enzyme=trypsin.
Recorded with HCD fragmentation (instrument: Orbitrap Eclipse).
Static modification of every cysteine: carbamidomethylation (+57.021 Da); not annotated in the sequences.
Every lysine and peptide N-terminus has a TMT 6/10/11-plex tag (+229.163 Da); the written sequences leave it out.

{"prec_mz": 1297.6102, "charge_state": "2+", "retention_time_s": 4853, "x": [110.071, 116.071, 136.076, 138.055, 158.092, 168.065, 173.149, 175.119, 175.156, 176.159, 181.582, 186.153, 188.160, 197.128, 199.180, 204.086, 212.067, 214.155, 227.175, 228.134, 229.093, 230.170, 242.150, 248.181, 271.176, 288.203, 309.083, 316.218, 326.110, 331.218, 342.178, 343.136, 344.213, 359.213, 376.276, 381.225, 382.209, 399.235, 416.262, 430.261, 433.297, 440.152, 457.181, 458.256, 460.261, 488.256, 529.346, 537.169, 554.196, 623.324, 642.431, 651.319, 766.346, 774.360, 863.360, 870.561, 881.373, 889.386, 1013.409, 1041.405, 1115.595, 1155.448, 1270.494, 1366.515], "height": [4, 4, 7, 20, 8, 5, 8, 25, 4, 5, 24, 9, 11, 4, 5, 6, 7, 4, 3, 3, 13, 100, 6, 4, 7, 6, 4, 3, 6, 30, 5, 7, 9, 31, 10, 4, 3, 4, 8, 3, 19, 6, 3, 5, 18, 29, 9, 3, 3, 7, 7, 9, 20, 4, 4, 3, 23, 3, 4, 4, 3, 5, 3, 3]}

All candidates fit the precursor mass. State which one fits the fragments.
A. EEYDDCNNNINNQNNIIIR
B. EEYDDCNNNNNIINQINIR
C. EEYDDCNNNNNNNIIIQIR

C: EEYDDCNNNNNNNIIIQIR. Count of matched b and y ions: 9 for A, 9 for B and 12 for C.

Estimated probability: 0.99
Assigned peaks:
| m/z | ion |
|---|---|
| 136.076 | Y immonium |
| 158.092 | y(1)-NH3 |
| 175.119 | y(1) |
| 199.180 | internal II-CO |
| 214.155 | internal IQ-CO |
| 227.175 | internal II |
| 228.134 | internal NI |
| 229.093 | internal NN |
| 230.170 | cleaved tag |
| 242.150 | internal IQ |
| 271.176 | y(2)-NH3 |
| 288.203 | y(2) |
| 331.218 | a(1) |
| 342.178 | internal NNI |
| 343.136 | internal NNN |
| 359.213 | b(1) |
| 399.235 | y(3)-NH3 |
| 416.262 | y(3) |
| 457.181 | internal NNNN |
| 460.261 | a(2) |
| 488.256 | b(2) |
| 529.346 | y(4) |
| 623.324 | a(3) |
| 642.431 | y(5) |
| 651.319 | b(3) |
| 766.346 | b(4) |
| 863.360 | b(5)-H2O |
| 881.373 | b(5) |
| 1013.409 | a(6) |
| 1041.405 | b(6) |
| 1155.448 | b(7) |
| 1366.515 | b(9)-NH3 |